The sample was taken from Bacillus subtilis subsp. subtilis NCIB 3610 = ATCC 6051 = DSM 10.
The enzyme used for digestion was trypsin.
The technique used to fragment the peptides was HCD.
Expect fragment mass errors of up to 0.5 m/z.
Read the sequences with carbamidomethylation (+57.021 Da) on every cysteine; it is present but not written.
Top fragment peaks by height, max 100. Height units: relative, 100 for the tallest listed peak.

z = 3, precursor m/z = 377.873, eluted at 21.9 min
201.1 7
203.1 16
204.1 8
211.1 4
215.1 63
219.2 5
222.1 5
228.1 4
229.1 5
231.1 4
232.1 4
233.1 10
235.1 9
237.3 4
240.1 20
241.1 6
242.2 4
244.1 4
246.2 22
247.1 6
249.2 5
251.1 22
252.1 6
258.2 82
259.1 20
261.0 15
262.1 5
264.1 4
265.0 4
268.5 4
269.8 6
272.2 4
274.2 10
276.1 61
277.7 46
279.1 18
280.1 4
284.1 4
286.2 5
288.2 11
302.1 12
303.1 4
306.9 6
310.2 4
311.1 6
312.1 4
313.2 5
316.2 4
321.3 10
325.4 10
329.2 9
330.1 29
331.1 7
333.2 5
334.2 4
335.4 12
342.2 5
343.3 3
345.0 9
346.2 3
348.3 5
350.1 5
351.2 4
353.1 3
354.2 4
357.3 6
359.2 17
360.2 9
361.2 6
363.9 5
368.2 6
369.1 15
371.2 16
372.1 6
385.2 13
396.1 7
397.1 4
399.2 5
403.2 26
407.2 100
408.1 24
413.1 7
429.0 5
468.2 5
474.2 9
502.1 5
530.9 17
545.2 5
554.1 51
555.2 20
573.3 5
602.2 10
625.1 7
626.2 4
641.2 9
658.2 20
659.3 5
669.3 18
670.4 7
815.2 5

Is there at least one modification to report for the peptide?
Yes, this peptide has butyrylation on K4.

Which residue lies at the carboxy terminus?
It is lysine (K).

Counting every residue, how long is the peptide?
It has 10 residues.

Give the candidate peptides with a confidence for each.
AGFK[Butyryl]PGEEVK - strong

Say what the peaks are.
246.2 (y2), 258.2 (b3-H2O), 276.1 (b3), 330.1 (y6 2+), 335.4 (y8 3+), 474.2 (b4), 530.9 (y9 2+), 658.2 (y6), 659.3 (y6 M+1)